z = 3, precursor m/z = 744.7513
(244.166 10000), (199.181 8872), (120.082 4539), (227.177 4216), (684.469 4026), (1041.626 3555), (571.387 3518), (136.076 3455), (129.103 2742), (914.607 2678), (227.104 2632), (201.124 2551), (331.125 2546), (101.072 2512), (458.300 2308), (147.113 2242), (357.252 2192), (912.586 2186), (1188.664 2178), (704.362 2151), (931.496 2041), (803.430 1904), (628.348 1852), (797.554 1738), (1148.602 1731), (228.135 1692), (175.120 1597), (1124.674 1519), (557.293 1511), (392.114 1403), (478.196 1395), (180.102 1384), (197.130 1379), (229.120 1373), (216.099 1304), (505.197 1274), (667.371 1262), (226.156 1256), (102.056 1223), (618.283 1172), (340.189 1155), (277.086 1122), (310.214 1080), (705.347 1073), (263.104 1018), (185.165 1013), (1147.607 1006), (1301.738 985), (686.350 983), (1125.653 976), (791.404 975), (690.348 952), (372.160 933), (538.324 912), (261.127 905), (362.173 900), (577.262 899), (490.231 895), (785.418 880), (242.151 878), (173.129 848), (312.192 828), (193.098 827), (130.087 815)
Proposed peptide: LLSQDFVQIM[+15.9949]EDIILTLPK (99%)
Elemental formula: C102H170N22O31S
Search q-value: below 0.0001
Peaks accounted for:
101.072  immonium Q
102.056  immonium E
120.082  immonium F
129.103  y1-H2O
130.087  y1-NH3
147.113  y1
173.129  LS-CO internal
199.181  a2
201.124  LS internal
216.099  SQ internal
226.156  y2-H2O
227.177  b2
228.135  VQ internal
229.120  DI internal
242.151  QI internal
244.166  y2
261.127  IM[+15.9949] internal
263.104  DF internal
277.086  M[+15.9949]E internal
312.192  TLP internal
331.125  SQD internal
357.252  y3
362.173  DFV internal
392.114  M[+15.9949]ED internal
458.300  y4
478.196  SQDF internal
490.231  QDFV internal
505.197  IM[+15.9949]ED internal
557.293  b5
571.387  y5
684.469  y6
686.350  b6-H2O
704.362  b6
785.418  b7-H2O
797.554  y7
803.430  b7
912.586  y8
931.496  b8
1041.626  y9
1188.664  y10
1301.738  y11

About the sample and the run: The sample was taken from Homo sapiens. The sample: strain: U-2 OS; material: cells. Protein digestion was performed with trypsin. MS/MS on Q Exactive HF, fragmentation by HCD.